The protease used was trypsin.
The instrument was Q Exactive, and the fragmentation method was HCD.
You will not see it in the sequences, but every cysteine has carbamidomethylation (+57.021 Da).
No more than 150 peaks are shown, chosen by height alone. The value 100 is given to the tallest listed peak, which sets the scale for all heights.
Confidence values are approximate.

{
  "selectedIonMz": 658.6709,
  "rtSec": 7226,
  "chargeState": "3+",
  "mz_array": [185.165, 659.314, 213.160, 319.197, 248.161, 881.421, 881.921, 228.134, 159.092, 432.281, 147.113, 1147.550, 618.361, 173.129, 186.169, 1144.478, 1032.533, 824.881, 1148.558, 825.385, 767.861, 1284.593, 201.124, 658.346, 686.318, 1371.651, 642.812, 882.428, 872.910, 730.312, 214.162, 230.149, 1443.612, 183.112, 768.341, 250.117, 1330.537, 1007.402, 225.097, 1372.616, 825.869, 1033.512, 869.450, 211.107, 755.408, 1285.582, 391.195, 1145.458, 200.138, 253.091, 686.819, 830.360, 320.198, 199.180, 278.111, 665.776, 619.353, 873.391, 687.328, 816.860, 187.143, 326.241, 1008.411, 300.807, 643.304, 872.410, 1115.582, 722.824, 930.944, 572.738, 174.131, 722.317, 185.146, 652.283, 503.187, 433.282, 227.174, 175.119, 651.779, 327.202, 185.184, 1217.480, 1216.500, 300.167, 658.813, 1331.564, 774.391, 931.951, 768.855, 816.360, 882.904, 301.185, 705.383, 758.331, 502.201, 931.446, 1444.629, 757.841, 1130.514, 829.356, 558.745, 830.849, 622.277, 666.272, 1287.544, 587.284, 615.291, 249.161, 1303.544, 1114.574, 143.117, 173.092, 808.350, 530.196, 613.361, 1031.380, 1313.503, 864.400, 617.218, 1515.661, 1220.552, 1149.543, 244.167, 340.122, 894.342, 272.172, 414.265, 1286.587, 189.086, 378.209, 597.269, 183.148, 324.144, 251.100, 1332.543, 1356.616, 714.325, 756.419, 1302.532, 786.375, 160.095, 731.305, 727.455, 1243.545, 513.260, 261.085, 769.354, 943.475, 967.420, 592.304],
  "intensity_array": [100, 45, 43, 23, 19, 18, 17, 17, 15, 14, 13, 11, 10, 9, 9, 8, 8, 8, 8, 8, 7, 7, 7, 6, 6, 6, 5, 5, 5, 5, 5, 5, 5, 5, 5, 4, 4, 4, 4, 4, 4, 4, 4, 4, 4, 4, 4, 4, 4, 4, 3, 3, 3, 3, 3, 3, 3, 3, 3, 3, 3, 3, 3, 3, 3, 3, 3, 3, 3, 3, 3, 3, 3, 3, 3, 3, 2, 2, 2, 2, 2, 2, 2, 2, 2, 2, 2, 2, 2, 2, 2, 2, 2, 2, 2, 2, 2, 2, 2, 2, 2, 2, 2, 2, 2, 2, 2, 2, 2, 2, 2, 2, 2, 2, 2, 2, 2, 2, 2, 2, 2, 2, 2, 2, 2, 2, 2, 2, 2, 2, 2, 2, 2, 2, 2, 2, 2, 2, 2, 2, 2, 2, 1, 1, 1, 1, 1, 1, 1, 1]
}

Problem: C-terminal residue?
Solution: Lysine, written K.

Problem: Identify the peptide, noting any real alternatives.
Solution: LVLNYSHDYNHWLATK
Confidence in the match: confident, 99%

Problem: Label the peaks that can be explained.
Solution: [(185.165, "a2"), (213.160, "b2"), (319.197, "y3"), (248.161, "y2"), (881.421, "y14(2+)"), (881.921, "y14(2+) M+1"), (228.134, "LN internal"), (159.092, "immonium W"), (432.281, "y4"), (147.113, "y1"), (1147.550, "y9"), (618.361, "y5"), (186.169, "a2 M+1"), (1032.533, "y8"), (824.881, "y13(2+)"), (1148.558, "y9 M+1"), (825.385, "y13(2+) M+1"), (767.861, "y12(2+)"), (1284.593, "y10"), (686.318, "y11(2+)"), (1371.651, "y11"), (642.812, "y10(2+)"), (882.428, "y14(2+) M+2"), (872.910, "y14-NH3(2+)"), (214.162, "b2 M+1"), (230.149, "y2-H2O"), (250.117, "NY-CO internal"), (225.097, "SH internal"), (869.450, "y7"), (755.408, "y6"), (391.195, "LNY internal"), (200.138, "LN-CO internal"), (253.091, "HD internal"), (686.819, "y11(2+) M+1"), (320.198, "y3 M+1"), (278.111, "NY internal"), (816.860, "y13-NH3(2+) M+1"), (326.241, "b3"), (872.410, "y14-H2O(2+)"), (930.944, "y15(2+)"), (503.187, "YSHD internal"), (433.282, "y4 M+1"), (327.202, "VLN internal"), (931.951, "y15(2+) M+2"), (816.360, "y13-NH3(2+)"), (301.185, "y3-H2O"), (502.201, "NYSH internal"), (931.446, "y15(2+) M+1"), (1130.514, "y9-NH3"), (173.092, "AT internal"), (530.196, "HDYN internal"), (340.122, "SHD internal"), (414.265, "y4-H2O"), (378.209, "y6(2+)"), (324.144, "HW internal"), (1356.616, "b11"), (160.095, "immonium W M+1")]

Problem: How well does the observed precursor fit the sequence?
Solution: From the calculated m/z, 658.6671, an error of +5.7 ppm follows.

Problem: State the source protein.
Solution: Carbamoyl-phosphate synthase [ammonia], mitochondrial (Cps1, P07756), residues 132 to 147.